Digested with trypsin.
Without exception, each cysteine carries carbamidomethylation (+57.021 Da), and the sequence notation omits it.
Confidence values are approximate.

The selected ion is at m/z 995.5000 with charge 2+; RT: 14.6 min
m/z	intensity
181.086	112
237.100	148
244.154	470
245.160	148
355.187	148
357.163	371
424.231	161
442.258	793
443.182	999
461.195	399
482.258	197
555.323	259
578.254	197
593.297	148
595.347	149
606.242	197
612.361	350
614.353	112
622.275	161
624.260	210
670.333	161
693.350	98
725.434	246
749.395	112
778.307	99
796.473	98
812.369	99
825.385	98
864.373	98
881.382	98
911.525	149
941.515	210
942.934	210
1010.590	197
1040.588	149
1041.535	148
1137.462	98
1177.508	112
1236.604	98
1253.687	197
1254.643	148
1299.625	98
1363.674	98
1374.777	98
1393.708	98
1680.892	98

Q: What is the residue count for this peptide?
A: It contains 18 residues.

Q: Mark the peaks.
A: y2 +PK at 244.154 | y4 +PT at 442.258 | y5 +L at 555.323 | y6 +G at 612.361 | y7 +I at 725.434 | y8 +A at 796.473 | y9 +D at 911.525 | y10 +V at 1010.590 | y12 +NE at 1253.687 | b4 at 461.195 | b5 +Y at 624.260 | y6-NH3 at 595.347 | y12-NH3 at 1236.604 | b4-H2O at 443.182 | b5-H2O at 606.242 | b10-NH3 at 1177.508 | y2 isotope at 245.160

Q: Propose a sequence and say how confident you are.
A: (-17.03)-QTFTYLNEVDAIGLPTPK
Conf.: 0.99